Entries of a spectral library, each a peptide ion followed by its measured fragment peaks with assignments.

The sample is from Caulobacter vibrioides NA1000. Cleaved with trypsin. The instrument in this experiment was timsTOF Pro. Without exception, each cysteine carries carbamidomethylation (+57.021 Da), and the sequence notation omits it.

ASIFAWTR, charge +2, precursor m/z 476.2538
```
#1 m/z: 680.350 rel: 100 ann: y5
#2 m/z: 533.282 rel: 46 ann: y4
#3 m/z: 462.244 rel: 13 ann: y3
#4 m/z: 664.322 rel: 6
#5 m/z: 793.445 rel: 6
#6 m/z: 880.466 rel: 6 ann: y7
#7 m/z: 405.193 rel: 4 ann: internal-FAW
#8 m/z: 766.358 rel: 4
#9 m/z: 358.205 rel: 4
#10 m/z: 399.176 rel: 4
#11 m/z: 358.153 rel: 3
#12 m/z: 663.330 rel: 3
#13 m/z: 352.851 rel: 3
#14 m/z: 360.705 rel: 3
#15 m/z: 469.270 rel: 3
#16 m/z: 357.803 rel: 3
#17 m/z: 343.200 rel: 3
#18 m/z: 363.184 rel: 3
#19 m/z: 551.256 rel: 3
#20 m/z: 682.314 rel: 3
#21 m/z: 707.387 rel: 3
#22 m/z: 635.353 rel: 2
#23 m/z: 233.163 rel: 2
#24 m/z: 270.145 rel: 2
#25 m/z: 608.271 rel: 2
#26 m/z: 391.231 rel: 2 ann: a4
#27 m/z: 479.257 rel: 2
#28 m/z: 595.354 rel: 2
#29 m/z: 778.369 rel: 2
#30 m/z: 367.115 rel: 2
#31 m/z: 422.739 rel: 2
#32 m/z: 684.355 rel: 2
#33 m/z: 299.176 rel: 2
#34 m/z: 397.220 rel: 2 ann: y6²⁺
#35 m/z: 458.229 rel: 2
#36 m/z: 354.850 rel: 2
#37 m/z: 419.227 rel: 2 ann: b4
#38 m/z: 618.313 rel: 2
#39 m/z: 740.373 rel: 2
#40 m/z: 234.332 rel: 2
```
Conf.: 99%

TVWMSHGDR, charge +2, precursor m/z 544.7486
```
#1 m/z: 888.377 rel: 100 ann: y7
#2 m/z: 888.371 rel: 71
#3 m/z: 702.296 rel: 58 ann: y6
#4 m/z: 571.254 rel: 55 ann: y5
#5 m/z: 444.690 rel: 34 ann: y7²⁺
#6 m/z: 1088.488 rel: 29 ann: precursor
#7 m/z: 871.348 rel: 29
#8 m/z: 484.225 rel: 17 ann: y4
#9 m/z: 347.164 rel: 11 ann: y3
#10 m/z: 494.222 rel: 6 ann: y8²⁺
#11 m/z: 381.167 rel: 5
#12 m/z: 535.750 rel: 5 ann: precursor-H2O²⁺
#13 m/z: 642.268 rel: 5
#14 m/z: 375.172 rel: 4
#15 m/z: 871.353 rel: 4 ann: y7-NH3
#16 m/z: 478.218 rel: 4
#17 m/z: 714.262 rel: 4
#18 m/z: 342.180 rel: 4
#19 m/z: 370.149 rel: 4
#20 m/z: 496.207 rel: 3
#21 m/z: 352.655 rel: 3
#22 m/z: 440.220 rel: 3
#23 m/z: 286.128 rel: 3 ann: y5²⁺
#24 m/z: 634.798 rel: 3
#25 m/z: 542.207 rel: 3
#26 m/z: 201.121 rel: 3 ann: b2
#27 m/z: 410.762 rel: 3
#28 m/z: 497.188 rel: 3
#29 m/z: 318.125 rel: 3 ann: internal-WM
#30 m/z: 270.142 rel: 3
#31 m/z: 458.754 rel: 3
#32 m/z: 503.788 rel: 3
#33 m/z: 286.152 rel: 3 ann: internal-VW
#34 m/z: 814.334 rel: 3
#35 m/z: 462.231 rel: 3
#36 m/z: 556.238 rel: 3
#37 m/z: 914.384 rel: 3 ann: b8
#38 m/z: 412.163 rel: 3
#39 m/z: 888.340 rel: 3
#40 m/z: 388.139 rel: 2
```
Conf.: 99%

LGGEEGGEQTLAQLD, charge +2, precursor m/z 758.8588
```
#1 m/z: 1071.493 rel: 100 ann: b11
#2 m/z: 1270.592 rel: 93 ann: b13
#3 m/z: 1142.533 rel: 93 ann: b12
#4 m/z: 1142.525 rel: 77
#5 m/z: 660.357 rel: 40 ann: y6
#6 m/z: 375.183 rel: 36 ann: y3
#7 m/z: 1383.669 rel: 35 ann: b14
#8 m/z: 898.442 rel: 34
#9 m/z: 357.174 rel: 31 ann: b4
#10 m/z: 247.129 rel: 31 ann: y2
#11 m/z: 358.157 rel: 30 ann: y3-NH3
#12 m/z: 958.407 rel: 29 ann: b10
#13 m/z: 486.220 rel: 28 ann: b5
#14 m/z: 940.400 rel: 27 ann: b10-H2O
#15 m/z: 857.358 rel: 24 ann: b9
#16 m/z: 527.246 rel: 23
#17 m/z: 1054.488 rel: 21 ann: b11-NH3
#18 m/z: 470.698 rel: 20
#19 m/z: 543.244 rel: 19 ann: b6
#20 m/z: 1456.581 rel: 18
#21 m/z: 429.198 rel: 17 ann: y4-NH3
#22 m/z: 1124.545 rel: 17
#23 m/z: 1421.577 rel: 17
#24 m/z: 396.207 rel: 15
#25 m/z: 559.305 rel: 15 ann: y5
#26 m/z: 600.259 rel: 13 ann: b7
#27 m/z: 958.387 rel: 13
#28 m/z: 627.286 rel: 13
#29 m/z: 540.752 rel: 13
#30 m/z: 690.276 rel: 12
#31 m/z: 839.355 rel: 11 ann: b9-H2O
#32 m/z: 216.151 rel: 10
#33 m/z: 528.748 rel: 10
#34 m/z: 296.103 rel: 9
#35 m/z: 446.219 rel: 9 ann: y4
#36 m/z: 670.343 rel: 9
#37 m/z: 341.147 rel: 9
#38 m/z: 469.198 rel: 8
#39 m/z: 514.298 rel: 8
#40 m/z: 529.725 rel: 8
```
Conf.: 99%